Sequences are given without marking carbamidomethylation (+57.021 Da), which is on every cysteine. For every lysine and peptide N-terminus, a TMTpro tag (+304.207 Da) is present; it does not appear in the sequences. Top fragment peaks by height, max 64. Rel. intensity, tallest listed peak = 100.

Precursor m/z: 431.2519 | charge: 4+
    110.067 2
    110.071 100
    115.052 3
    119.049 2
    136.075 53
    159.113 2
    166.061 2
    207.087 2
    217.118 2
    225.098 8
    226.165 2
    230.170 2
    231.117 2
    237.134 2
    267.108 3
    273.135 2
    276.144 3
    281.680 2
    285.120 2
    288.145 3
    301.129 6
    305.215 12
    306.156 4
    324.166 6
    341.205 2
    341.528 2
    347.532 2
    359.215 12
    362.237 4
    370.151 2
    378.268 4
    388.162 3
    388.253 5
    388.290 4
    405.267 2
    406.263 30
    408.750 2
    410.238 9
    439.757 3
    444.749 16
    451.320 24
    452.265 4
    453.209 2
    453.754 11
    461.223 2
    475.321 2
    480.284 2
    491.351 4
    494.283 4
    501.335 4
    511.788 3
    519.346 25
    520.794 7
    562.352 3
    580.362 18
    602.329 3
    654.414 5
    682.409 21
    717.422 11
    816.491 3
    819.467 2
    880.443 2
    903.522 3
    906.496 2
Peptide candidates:
#1 TLYHSVHEK (near certain, 99%)
Modifications: only the fixed ones
Formula: C66[13C]14H126N16[15N]4O21
Precursor error: +1.6 ppm
Backbone bonds with an ion: 8 of 8
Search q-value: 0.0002
Taxon: Homo sapiens
Measured neutral mass: 1720.978 Da
Order not shown by the fragments: none
Assignments: 110.07: immonium H, 136.08: immonium Y, 207.09: HS-H2O internal, 225.10: HS internal, 226.17: y1++, 237.13: VH internal, 267.11: HE internal, 273.14: YH-CO internal, 281.68: y2-H2O++, 301.13: YH internal, 305.22: cleaved tag, 306.16: HSV-H2O internal, 324.17: HSV internal, 347.53: y6+++, 359.22: y3++, 370.15: YHS-H2O internal, 378.27: a1, 388.16: YHS internal, 406.26: b1, 408.75: y4++, 410.24: b4++, 444.75: b5-H2O++, 451.32: y1, 452.27: y5++, 453.21: SVHE internal, 453.75: b5++, 461.22: HSVH internal, 491.35: a2, 494.28: b6-H2O++, 501.34: b2-H2O, 511.79: y6-H2O++, 519.35: b2, 520.79: y6++, 562.35: y2-H2O, 580.36: y2, 602.33: y7++, 654.41: a3, 682.41: b3, 717.42: y3, 816.49: y4, 819.47: b4, 903.52: y5, 906.50: b5

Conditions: The analysed material came from Homo sapiens. Sample conditions: material: cells. Enzyme used for proteolysis: trypsin. Fragmentation | HCD.